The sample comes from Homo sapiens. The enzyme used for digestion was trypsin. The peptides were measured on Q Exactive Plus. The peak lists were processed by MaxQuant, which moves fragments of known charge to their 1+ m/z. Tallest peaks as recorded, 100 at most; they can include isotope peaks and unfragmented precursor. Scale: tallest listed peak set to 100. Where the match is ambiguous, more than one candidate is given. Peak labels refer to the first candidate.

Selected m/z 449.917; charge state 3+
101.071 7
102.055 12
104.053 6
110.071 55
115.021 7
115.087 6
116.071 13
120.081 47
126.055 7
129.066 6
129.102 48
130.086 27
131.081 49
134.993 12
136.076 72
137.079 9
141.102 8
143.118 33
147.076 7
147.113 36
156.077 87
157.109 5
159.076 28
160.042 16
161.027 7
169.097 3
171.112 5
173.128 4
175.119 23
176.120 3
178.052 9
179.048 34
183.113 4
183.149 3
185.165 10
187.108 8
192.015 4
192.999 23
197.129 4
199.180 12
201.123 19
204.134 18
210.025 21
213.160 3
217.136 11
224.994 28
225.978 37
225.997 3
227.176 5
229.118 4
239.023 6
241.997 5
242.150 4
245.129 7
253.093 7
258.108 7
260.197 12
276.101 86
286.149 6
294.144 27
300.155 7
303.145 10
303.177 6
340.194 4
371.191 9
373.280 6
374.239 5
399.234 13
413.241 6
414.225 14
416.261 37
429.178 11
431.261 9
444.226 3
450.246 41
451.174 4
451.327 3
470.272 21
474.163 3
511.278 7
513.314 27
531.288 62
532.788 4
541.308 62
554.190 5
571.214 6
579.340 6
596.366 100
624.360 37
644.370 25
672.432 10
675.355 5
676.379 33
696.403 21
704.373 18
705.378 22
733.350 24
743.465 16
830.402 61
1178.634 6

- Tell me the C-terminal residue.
  R (arginine).

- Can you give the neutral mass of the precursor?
  1346.729 Da, i.e. (m/z − 1.00728) × 3.

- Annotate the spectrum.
  - 175.119: y1 +R
- 303.177: y2 +Q
- 416.261: y3 +L
- 531.288: y4 +D
- 644.370: y5 +L
- 399.234: b3 +RLE
- 470.272: b4 +A
- 541.308: b5 +A
- 704.373: b6 +Y
- 157.109: y1-H2O
- 286.149: y2-NH3
- 513.314: a5
- 676.379: a6
- 101.071: Imm-Q
- 102.055: Imm-E
- 136.076: Imm-Y
- 137.079: Imm-Y 13C
- 176.120: y1 13C

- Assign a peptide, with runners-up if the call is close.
  RLEAAYLDLQR
Reliability: 99%
Could also be: -

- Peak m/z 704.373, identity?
  m/z: 704.373 | Ion: b6 | Description: the first 6 residues (RLEAAY), charge 1+

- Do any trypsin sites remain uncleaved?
  Yes, 1; the enzyme did not cut after R1.

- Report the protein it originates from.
  Tubulin-specific chaperone A (TBCA, O75347), residues 70 to 80.